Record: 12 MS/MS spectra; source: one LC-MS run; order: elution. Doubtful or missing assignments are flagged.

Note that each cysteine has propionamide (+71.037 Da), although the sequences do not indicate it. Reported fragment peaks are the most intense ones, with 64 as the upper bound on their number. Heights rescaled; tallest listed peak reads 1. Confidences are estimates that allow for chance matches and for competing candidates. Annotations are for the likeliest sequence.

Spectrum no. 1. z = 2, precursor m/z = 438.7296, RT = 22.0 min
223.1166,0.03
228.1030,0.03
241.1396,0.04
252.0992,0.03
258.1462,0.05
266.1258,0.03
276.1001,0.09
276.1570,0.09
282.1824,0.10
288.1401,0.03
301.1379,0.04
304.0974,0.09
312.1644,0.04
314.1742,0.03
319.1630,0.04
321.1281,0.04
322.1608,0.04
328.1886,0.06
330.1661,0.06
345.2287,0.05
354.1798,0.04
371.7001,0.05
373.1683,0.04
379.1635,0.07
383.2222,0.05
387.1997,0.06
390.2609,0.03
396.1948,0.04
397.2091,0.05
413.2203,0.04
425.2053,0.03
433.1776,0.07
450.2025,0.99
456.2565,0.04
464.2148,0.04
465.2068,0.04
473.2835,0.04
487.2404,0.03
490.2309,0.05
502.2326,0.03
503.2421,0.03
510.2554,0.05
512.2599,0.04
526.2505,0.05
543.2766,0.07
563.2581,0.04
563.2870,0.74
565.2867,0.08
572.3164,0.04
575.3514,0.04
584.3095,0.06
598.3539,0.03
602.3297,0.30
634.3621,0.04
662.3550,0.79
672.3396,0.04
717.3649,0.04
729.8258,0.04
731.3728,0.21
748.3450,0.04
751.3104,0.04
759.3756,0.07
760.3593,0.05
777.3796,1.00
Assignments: 777.3796 is y6; 450.2025 is y3; 662.3550 is y5; 563.2870 is y4; 276.1570 is y2; 304.0974 is CE internal; 276.1001 is CE-CO internal; 433.1776 is y3-NH3; 759.3756 is y6-H2O; 328.1886 is DVI internal; 258.1462 is y2-H2O; 760.3593 is y6-NH3; 288.1401 is IC internal; 502.2326 is DVIC internal; 314.1742 is b3
Top candidate: VDVICEK - 0.99
Formula: C37H65N9O13S
Explained intensity: 62%
Backbone bonds with an ion: 5 of 6

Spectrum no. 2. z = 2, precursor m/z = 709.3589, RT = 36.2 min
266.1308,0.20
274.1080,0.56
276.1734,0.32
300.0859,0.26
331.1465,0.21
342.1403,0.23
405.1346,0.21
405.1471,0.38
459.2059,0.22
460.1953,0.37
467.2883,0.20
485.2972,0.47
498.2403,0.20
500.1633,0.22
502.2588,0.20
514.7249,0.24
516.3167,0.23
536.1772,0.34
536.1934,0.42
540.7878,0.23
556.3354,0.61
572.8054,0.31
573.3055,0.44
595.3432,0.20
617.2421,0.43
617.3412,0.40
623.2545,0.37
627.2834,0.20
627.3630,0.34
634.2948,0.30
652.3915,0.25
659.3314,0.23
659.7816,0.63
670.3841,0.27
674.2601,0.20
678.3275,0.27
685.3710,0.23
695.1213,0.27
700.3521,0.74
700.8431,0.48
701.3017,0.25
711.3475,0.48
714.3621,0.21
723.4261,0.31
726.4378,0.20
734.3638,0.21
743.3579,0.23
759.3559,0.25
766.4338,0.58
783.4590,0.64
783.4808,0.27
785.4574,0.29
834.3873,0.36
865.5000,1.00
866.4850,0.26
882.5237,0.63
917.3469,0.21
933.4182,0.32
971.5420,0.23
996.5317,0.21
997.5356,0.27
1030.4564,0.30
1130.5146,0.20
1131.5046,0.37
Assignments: 865.5000 is y9-NH3; 700.3521 is precursor-H2O²⁺; 783.4590 is y8; 882.5237 is y9; 556.3354 is y5; 766.4338 is y8-NH3; 274.1080 is b3; 700.8431 is precursor-NH3²⁺; 485.2972 is y4; 573.3055 is y11²⁺ isotope; 617.2421 is b6-H2O; 405.1471 is b4; 536.1772 is b5; 933.4182 is b10; 572.8054 is y11²⁺; 1030.4564 is b11; 652.3915 is y6-NH3; 996.5317 is y10-NH3; 726.4378 is y7; 674.2601 is b7-H2O
Top candidate: SGEMMVGGLAPGRR - 0.99
Formula: C57H100N20O18S2
Explained intensity: 43%
Backbone bonds with an ion: 8 of 13
Protein: Glial fibrillary acidic protein (GFAP, P14136)

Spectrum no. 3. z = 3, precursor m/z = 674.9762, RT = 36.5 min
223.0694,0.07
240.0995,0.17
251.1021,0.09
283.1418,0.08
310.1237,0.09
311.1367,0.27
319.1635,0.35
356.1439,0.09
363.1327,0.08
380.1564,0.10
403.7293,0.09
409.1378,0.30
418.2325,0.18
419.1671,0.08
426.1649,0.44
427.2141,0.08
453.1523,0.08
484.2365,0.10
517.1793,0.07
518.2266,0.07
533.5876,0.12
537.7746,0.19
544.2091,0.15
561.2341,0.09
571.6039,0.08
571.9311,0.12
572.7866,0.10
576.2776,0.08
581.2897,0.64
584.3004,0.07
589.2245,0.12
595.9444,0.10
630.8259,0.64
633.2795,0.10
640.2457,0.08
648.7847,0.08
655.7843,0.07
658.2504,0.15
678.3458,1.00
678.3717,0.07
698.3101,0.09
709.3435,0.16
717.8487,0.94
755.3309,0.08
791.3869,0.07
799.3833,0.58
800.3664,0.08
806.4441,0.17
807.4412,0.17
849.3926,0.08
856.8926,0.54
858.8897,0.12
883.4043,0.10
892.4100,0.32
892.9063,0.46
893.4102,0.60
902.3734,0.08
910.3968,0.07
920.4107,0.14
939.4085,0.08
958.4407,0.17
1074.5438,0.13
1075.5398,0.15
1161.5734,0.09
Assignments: 678.3458 is y6; 717.8487 is y12²⁺; 581.2897 is y5; 630.8259 is y11²⁺; 893.4102 is y15²⁺ 2nd isotope; 799.3833 is y13²⁺; 856.8926 is y14²⁺; 892.9063 is y15²⁺ isotope; 426.1649 is b4; 319.1635 is y3; 892.4100 is y15²⁺; 409.1378 is b4-NH3; 311.1367 is b3; 537.7746 is y9²⁺; 418.2325 is y4; 807.4412 is y7 isotope; 806.4441 is y7; 240.0995 is b2; 709.3435 is y12-NH3²⁺; 1075.5398 is y9 isotope; 1074.5438 is y9; 589.2245 is b5; 484.2365 is SHMK internal; 572.7866 is y10-NH3²⁺; 883.4043 is y15-H2O²⁺; 1161.5734 is y10; 403.7293 is y7²⁺; 561.2341 is a5; 283.1418 is a3; 223.0694 is b2-NH3; 910.3968 is b15²⁺
Top candidate: [Glu->pyro-Glu]-EQADYCVSHMKPYVDGK - 0.75

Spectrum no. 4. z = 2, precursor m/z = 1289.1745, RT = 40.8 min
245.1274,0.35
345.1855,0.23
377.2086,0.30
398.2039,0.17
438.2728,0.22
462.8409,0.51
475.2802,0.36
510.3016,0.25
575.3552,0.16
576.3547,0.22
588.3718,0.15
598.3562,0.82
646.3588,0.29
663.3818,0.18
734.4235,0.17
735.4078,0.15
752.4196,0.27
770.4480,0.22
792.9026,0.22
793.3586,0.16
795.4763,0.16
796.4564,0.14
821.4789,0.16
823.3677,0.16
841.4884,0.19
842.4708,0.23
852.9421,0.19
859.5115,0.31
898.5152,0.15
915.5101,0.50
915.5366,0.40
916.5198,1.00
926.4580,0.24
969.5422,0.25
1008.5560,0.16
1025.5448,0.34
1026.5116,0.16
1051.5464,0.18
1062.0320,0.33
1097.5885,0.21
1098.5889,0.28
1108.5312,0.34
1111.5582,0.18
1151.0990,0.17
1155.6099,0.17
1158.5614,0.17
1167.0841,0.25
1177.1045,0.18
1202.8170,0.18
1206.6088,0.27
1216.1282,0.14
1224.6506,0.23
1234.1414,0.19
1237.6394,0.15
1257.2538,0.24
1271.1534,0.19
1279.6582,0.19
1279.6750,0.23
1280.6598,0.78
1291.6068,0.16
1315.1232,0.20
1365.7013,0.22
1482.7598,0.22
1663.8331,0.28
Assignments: 598.3562 is b6; 1280.6598 is precursor-NH3²⁺; 915.5101 is y9; 377.2086 is y3; 1098.5889 is b11; 752.4196 is b8-H2O; 969.5422 is b10; 1167.0841 is y24-H2O²⁺; 510.3016 is b5-NH3; 438.2728 is b4-H2O; 770.4480 is b8; 1365.7013 is y13; 841.4884 is b9; 1051.5464 is b22²⁺; 1155.6099 is b12; 575.3552 is y5; 1237.6394 is y12; 1216.1282 is b25²⁺
Top candidate: LLQTAATAAQQ[Deamidated]GGQANHPTAAVVTEK - 0.45; alternatively LLQTAATAAQQGGQANHPTAAVVTEK at M+1 - 0.15; alternatively LLQTAATAAQQGGQAN[Deamidated]HPTAAVVTEK - 0.10; alternatively LLQTAATAAQ[Deamidated]QGGQANHPTAAVVTEK - 0.05

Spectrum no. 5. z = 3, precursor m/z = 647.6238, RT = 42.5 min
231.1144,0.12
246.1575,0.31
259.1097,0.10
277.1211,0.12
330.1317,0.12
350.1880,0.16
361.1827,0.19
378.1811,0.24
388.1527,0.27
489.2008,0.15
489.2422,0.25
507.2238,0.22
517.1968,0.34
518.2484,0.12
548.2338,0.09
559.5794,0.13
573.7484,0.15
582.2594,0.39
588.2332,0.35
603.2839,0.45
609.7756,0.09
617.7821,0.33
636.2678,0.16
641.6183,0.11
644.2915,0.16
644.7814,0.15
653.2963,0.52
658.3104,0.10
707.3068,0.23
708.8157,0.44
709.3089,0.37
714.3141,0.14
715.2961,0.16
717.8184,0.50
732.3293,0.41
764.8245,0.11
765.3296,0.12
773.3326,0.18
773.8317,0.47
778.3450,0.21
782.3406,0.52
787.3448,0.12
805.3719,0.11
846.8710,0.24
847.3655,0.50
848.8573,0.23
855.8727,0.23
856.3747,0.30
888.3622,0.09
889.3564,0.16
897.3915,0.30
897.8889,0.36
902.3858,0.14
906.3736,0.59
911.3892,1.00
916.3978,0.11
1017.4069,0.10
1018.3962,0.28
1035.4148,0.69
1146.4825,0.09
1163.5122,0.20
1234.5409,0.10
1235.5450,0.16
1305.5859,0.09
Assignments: 1035.4148 is y8; 906.3736 is y7; 653.2963 is y11²⁺; 782.3406 is y13²⁺; 847.3655 is y14-NH3²⁺; 717.8184 is y12²⁺; 773.8317 is y13-NH3²⁺; 603.2839 is y5; 708.8157 is y12-H2O²⁺; 732.3293 is y6; 582.2594 is y9²⁺; 709.3089 is y12-NH3²⁺; 897.8889 is y15²⁺ isotope; 617.7821 is y10²⁺; 246.1575 is y2; 856.3747 is y14²⁺ isotope; 897.3915 is y15²⁺; 1018.3962 is y8-NH3; 489.2422 is y4; 846.8710 is y14-H2O²⁺; 378.1811 is b3; 707.3068 is b6; 855.8727 is y14²⁺; 507.2238 is b4; 778.3450 is b7; 1163.5122 is y9; 361.1827 is y3; 773.3326 is y13-H2O²⁺; 636.2678 is b5; 715.2961 is y6-NH3; 350.1880 is a3; 644.2915 is y11-H2O²⁺; 644.7814 is y11-NH3²⁺; 489.2008 is T[Dehydrated]FEE internal; 573.7484 is y9-NH3²⁺; 714.3141 is y6-H2O; 518.2484 is b9²⁺; 330.1317 is EEA internal; 231.1144 is b2; 277.1211 is FE internal; 641.6183 is precursor-H2O³⁺; 259.1097 is FE-H2O internal; 1017.4069 is y8-H2O; 1234.5409 is y10; 1305.5859 is y11; 1146.4825 is y9-NH3; 888.3622 is y7-H2O
Top candidate: FT[Dehydrated]FEEAAKECENQDAR - 0.60; alternatively FTFE[Dehydrated]EAAKECENQDAR - 0.20; alternatively FTFEE[Dehydrated]AAKECENQDAR - 0.05
The doubt is over which residue is modified.
Protein: Versican core protein (VCAN, P13611)

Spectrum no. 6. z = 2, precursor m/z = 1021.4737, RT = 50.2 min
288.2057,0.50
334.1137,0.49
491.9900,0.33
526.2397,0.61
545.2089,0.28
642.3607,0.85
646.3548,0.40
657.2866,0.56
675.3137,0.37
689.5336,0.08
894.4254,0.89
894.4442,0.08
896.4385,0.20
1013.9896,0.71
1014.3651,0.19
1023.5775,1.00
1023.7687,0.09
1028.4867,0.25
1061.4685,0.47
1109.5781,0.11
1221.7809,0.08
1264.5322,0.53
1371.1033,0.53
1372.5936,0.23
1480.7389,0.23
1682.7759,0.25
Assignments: 894.4254 is y7; 657.2866 is b6-H2O; 288.2057 is y2; 675.3137 is b6; 1682.7759 is y14; 1480.7389 is y12; 1109.5781 is y9
Top candidate: EVMSDLEESKYQN[Deamidated]AELR - 0.35; alternatively EVMSDLEESKYQ[Deamidated]NAELR - 0.20
The doubt is over which residue is modified.

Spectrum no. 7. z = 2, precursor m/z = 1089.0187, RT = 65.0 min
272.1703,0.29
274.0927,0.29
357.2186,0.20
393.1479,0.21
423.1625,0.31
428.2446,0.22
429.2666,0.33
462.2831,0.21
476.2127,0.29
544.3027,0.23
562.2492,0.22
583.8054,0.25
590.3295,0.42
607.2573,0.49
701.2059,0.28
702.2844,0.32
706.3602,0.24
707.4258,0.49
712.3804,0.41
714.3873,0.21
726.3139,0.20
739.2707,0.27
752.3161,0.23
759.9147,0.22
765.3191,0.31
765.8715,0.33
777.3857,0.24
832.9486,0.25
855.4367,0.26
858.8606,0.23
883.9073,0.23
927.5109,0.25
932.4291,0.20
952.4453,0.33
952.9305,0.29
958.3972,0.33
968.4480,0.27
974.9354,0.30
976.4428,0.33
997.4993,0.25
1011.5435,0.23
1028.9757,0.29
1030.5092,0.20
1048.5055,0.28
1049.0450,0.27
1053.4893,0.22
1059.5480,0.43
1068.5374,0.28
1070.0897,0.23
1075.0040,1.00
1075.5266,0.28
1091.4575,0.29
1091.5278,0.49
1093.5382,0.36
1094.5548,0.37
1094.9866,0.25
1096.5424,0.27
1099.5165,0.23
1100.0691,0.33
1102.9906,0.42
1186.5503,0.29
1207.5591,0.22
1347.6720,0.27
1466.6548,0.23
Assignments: 712.3804 is y7; 429.2666 is y4; 958.3972 is b8; 974.9354 is b17²⁺; 1347.6720 is y12; 927.5109 is y9; 544.3027 is y5; 562.2492 is b5-H2O
Top candidate: YESSLYSQEYSKPADVTPL - 0.65

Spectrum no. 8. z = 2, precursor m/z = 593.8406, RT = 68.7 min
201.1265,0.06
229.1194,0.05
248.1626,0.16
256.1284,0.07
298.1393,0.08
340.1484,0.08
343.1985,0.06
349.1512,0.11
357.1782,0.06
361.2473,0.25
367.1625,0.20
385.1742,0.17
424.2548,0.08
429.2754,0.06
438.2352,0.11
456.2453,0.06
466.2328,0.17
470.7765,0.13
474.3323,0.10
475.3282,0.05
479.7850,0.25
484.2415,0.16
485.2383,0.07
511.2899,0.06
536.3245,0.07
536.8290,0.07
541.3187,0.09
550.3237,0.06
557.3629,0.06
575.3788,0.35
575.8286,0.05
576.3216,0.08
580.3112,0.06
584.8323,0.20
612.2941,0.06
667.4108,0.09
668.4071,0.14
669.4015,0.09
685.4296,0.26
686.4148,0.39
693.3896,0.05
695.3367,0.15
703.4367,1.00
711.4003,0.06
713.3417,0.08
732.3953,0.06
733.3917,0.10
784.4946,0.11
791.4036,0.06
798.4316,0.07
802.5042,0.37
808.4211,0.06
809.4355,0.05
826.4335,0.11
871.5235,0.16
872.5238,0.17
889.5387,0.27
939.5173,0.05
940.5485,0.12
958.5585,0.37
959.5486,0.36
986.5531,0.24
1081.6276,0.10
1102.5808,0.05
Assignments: 703.4367 is y6; 686.4148 is y6-NH3; 958.5585 is y9; 802.5042 is y7; 575.3788 is y5; 889.5387 is y8; 685.4296 is y6-H2O; 361.2473 is y3; 479.7850 is y9²⁺; 584.8323 is precursor-H2O²⁺; 367.1625 is b4-H2O; 872.5238 is y8-NH3; 385.1742 is b4; 466.2328 is b5-H2O; 871.5235 is y8-H2O; 248.1626 is y2; 484.2415 is b5; 695.3367 is b7-H2O; 470.7765 is y9-H2O²⁺; 940.5485 is y9-H2O; 784.4946 is y7-H2O; 826.4335 is b8; 474.3323 is y4; 713.3417 is b7; 298.1393 is b3; 536.8290 is y10²⁺ isotope; 256.1284 is S[Dehydrated]SV internal; 536.3245 is y10²⁺; 429.2754 is TLLT internal; 357.1782 is a4; 456.2453 is a5; 808.4211 is b8-H2O; 343.1985 is QTL internal; 201.1265 is a2; 557.3629 is y5-H2O; 612.2941 is b6; 939.5173 is b9; 229.1194 is b2
Top candidate: DLS[Dehydrated]SVQTLLTK - 0.65; alternatively DLSS[Dehydrated]VQTLLTK - 0.25
The doubt is over which residue is modified.
Protein: Spectrin alpha chain, non-erythrocytic 1 (SPTAN1, Q13813)

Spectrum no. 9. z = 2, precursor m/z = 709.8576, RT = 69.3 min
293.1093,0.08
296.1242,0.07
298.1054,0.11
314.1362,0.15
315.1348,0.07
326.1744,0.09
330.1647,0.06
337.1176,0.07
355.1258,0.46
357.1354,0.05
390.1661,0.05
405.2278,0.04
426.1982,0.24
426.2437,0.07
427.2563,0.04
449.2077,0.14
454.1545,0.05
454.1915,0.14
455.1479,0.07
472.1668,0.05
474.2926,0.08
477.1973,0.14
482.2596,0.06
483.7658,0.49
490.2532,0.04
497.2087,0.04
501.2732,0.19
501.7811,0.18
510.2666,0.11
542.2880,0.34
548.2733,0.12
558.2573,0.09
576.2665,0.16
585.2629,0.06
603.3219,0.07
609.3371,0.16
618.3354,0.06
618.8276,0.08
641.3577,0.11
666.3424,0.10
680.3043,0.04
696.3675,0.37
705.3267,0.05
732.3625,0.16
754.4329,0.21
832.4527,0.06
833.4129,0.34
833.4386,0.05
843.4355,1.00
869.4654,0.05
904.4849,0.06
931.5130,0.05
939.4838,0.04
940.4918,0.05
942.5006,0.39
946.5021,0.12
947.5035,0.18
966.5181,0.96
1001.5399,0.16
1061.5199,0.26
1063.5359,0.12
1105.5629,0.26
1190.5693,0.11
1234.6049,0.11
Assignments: 843.4355 is y7; 942.5006 is y8; 696.3675 is y6; 1105.5629 is y9; 576.2665 is b5; 609.3371 is y5; 314.1362 is b3; 477.1973 is b4; 548.2733 is a5; 510.2666 is y4; 1234.6049 is y10; 666.3424 is y11²⁺; 558.2573 is b5-H2O; 296.1242 is b3-H2O; 390.1661 is PEY internal; 705.3267 is b6-H2O; 405.2278 is y3-H2O
Top candidate: SPEYVFSVSTFR - 0.99
Formula: C66H95N15O20
Explained intensity: 34%
Backbone bonds with an ion: 8 of 11
Protein: Collagen alpha-3(VI) chain (COL6A3, P12111)

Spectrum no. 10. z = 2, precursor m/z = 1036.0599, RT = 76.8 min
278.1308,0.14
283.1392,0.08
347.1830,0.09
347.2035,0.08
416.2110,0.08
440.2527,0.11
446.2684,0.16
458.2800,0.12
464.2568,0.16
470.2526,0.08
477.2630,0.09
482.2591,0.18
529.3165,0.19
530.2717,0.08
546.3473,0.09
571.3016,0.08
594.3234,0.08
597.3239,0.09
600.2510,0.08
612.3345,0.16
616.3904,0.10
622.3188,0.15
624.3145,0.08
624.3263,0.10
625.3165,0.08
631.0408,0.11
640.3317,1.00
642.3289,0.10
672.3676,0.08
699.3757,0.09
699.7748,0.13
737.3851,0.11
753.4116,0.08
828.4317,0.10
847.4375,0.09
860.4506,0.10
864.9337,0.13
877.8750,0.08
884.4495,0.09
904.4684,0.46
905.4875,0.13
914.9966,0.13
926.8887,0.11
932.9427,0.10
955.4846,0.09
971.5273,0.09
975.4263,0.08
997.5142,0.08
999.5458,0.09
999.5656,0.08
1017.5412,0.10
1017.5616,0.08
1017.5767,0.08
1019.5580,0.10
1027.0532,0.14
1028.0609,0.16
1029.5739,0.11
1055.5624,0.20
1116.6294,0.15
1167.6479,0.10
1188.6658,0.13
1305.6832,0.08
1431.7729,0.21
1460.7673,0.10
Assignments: 640.3317 is b6; 904.4684 is y9; 1431.7729 is y14; 482.2591 is b4; 464.2568 is b4-H2O; 612.3345 is a6; 446.2684 is y4; 1116.6294 is y11; 622.3188 is b6-H2O; 1027.0532 is precursor-H2O²⁺; 914.9966 is y18-H2O²⁺; 737.3851 is b7; 1167.6479 is b11; 884.4495 is b8; 955.4846 is b9; 847.4375 is y8; 971.5273 is y19-H2O²⁺; 999.5458 is y10-H2O; 416.2110 is KESA internal; 594.3234 is y12²⁺; 1017.5616 is y10
Top candidate: [Glu->pyro-Glu]-ELKESAPFAVIGSNTVVEAK - 0.30

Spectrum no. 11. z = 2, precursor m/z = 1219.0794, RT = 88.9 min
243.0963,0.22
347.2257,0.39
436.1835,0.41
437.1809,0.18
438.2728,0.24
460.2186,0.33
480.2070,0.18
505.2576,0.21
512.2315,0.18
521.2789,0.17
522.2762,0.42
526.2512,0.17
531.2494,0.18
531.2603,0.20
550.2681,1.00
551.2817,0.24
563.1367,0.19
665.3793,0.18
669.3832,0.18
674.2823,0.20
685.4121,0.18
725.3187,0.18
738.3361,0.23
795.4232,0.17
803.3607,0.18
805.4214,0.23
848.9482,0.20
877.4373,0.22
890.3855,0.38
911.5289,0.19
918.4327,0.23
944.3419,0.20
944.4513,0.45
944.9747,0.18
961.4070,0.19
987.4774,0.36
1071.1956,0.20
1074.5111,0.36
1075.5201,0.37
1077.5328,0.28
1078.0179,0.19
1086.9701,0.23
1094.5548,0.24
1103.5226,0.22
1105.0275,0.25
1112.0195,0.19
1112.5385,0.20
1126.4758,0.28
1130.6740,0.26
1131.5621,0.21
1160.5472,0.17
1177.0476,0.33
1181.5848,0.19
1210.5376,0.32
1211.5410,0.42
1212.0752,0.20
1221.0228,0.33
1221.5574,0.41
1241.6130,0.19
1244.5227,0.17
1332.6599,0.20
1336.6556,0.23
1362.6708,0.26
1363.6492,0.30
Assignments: -
Top candidate: not identified

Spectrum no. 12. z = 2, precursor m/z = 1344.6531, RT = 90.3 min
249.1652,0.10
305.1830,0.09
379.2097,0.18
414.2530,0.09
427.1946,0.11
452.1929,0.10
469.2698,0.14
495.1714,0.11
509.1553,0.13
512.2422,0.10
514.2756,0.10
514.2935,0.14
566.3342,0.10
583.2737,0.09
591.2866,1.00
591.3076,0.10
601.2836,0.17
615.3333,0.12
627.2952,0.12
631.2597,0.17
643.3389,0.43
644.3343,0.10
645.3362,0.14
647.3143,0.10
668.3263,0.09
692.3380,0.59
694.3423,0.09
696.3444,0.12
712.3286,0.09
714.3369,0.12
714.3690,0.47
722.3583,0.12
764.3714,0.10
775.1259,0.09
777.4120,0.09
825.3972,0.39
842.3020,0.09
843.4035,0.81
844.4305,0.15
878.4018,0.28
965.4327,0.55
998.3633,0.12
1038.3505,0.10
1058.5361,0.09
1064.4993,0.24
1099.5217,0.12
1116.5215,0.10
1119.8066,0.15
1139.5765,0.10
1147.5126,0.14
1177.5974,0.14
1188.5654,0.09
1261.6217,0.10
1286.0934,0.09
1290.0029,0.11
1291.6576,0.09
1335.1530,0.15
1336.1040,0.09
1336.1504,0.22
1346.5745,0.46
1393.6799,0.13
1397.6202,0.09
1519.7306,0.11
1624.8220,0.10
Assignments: 591.2866 is y5; 843.4035 is b8; 692.3380 is y6; 965.4327 is y9; 714.3690 is b7; 643.3389 is b6; 825.3972 is b8-H2O; 878.4018 is y8; 1064.4993 is y10; 379.2097 is y3; 1335.1530 is precursor-H2O²⁺; 514.2935 is b5; 1177.5974 is y11; 696.3444 is b7-H2O; 615.3333 is a6; 1519.7306 is y14; 694.3423 is y13-NH3²⁺; 1397.6202 is b13; 668.3263 is PEVDNL internal
Top candidate: AEIVTEAEPEVDNLLVSDATPDGFR at M+1 - 0.50; alternatively AEIVTEAEPEVDN[Deamidated]LLVSDATPDGFR - 0.20
The extra dalton could be deamidation or an isotope peak.

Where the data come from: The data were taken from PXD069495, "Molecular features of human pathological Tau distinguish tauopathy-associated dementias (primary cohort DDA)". Species sampled: Homo sapiens. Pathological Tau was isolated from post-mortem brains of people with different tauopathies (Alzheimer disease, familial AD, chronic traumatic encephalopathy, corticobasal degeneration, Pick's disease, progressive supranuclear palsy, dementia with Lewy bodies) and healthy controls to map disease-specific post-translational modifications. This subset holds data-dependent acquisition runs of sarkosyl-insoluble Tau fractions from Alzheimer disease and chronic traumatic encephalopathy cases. Protease used: trypsin. Acquisition was done on timsTOF Pro.